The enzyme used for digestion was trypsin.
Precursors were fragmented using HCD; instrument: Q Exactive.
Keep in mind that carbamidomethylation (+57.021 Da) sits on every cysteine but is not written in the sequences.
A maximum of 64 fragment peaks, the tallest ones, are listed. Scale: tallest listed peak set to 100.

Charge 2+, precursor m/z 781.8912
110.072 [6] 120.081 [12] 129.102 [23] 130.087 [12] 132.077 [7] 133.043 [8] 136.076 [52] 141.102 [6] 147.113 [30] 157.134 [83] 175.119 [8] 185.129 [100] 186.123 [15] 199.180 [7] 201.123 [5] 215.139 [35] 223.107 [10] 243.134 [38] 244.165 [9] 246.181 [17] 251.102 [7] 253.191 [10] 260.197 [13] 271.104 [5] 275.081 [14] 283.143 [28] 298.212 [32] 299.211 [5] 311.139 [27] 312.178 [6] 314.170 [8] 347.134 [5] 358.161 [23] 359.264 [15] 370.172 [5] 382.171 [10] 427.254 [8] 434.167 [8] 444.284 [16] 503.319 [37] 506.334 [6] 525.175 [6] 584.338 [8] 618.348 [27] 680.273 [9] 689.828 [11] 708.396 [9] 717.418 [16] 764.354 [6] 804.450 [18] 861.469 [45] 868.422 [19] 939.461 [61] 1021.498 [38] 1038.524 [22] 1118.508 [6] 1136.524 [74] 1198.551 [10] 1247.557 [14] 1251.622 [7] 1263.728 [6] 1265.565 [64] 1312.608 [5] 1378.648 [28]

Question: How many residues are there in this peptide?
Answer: 15 residues.

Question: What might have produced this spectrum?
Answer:
  AIIEDCGSVDGSIVK - 99%

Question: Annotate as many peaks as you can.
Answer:
y1 147.113
y2 246.181
y3 359.264
y5 503.319
y6 618.348
y7 717.418
y8 804.450
y9 861.469
y10 1021.498
y11 1136.524
y12 1265.565
y13 1378.648
y13^2 689.828
b2 185.129
b3 298.212
b4 427.254
y1-H2O 129.102
y1-NH3 130.087
y11-H2O 1118.508
y12-H2O 1247.557
a2 157.134
SI internal 201.123
IE-CO internal 215.139
IE internal 243.134
IED internal 358.161
Imm-C(cam) 133.043

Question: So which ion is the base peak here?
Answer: The ion b2 gives the peak at m/z 185.129; it corresponds to the first 2 residues (AI), charge 1+.